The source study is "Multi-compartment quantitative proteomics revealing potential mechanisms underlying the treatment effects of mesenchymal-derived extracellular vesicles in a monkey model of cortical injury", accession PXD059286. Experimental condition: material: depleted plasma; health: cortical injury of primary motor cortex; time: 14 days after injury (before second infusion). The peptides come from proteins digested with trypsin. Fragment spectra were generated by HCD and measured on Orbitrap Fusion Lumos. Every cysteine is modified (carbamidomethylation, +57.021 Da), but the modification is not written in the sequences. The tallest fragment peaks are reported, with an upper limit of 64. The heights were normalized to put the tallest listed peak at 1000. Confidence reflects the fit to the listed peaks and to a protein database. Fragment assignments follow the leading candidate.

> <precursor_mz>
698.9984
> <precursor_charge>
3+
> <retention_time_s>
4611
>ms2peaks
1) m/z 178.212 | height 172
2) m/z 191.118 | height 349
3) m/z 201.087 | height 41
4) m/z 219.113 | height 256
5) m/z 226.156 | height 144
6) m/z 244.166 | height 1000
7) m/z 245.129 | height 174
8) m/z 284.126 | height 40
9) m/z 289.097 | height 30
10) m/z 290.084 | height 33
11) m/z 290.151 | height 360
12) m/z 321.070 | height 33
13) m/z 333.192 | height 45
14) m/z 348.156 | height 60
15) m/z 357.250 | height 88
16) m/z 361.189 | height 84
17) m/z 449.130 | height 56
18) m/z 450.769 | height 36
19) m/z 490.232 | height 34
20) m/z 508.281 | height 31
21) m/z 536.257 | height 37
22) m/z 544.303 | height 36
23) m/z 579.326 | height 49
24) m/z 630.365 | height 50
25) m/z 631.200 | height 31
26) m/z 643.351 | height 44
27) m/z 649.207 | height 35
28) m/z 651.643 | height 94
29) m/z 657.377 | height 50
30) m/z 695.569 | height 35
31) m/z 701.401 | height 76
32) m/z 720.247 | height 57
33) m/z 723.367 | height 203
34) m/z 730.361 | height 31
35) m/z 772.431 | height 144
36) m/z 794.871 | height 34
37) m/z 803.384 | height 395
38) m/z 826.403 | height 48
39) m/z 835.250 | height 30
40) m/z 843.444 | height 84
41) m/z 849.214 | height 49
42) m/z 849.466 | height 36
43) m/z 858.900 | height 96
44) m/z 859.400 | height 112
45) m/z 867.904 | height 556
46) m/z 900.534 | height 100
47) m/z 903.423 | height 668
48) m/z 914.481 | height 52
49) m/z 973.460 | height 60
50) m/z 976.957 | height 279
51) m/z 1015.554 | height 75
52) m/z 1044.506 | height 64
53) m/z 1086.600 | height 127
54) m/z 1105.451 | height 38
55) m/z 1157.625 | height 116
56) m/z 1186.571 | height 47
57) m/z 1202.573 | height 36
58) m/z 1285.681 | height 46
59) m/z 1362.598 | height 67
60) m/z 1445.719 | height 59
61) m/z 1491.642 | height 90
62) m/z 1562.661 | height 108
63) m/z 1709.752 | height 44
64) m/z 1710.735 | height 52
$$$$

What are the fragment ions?
int(AF-CO) 191.118 | int(AE) 201.087 | int(AF) 219.113 | y2-H2O 226.156 | y2 244.166 | int(CQ) 289.097 | b3 290.151 | int(CC) 321.070 | a4 333.192 | int(FAE) 348.156 | y3 357.250 | b4 361.189 | int(CCQ) 449.130 | y8²⁺ 450.769 | b5 490.232 | y9²⁺ 508.281 | y11²⁺ 579.326 | y5 630.365 | y12²⁺ 643.351 | y17³⁺ 651.643 | y6 701.401 | y13²⁺ 723.367 | y7 772.431 | y14-NH3²⁺ 794.871 | y14²⁺ 803.384 | y15-H2O²⁺ 858.900 | y15-NH3²⁺ 859.400 | y15²⁺ 867.904 | y8 900.534 | y16²⁺ 903.423 | y17²⁺ 976.957 | y9 1015.554 | y10 1086.600 | y11 1157.625 | y12 1285.681 | y13 1445.719

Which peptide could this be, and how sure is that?
1) AAFAECCQAADKAACLLPK (99%)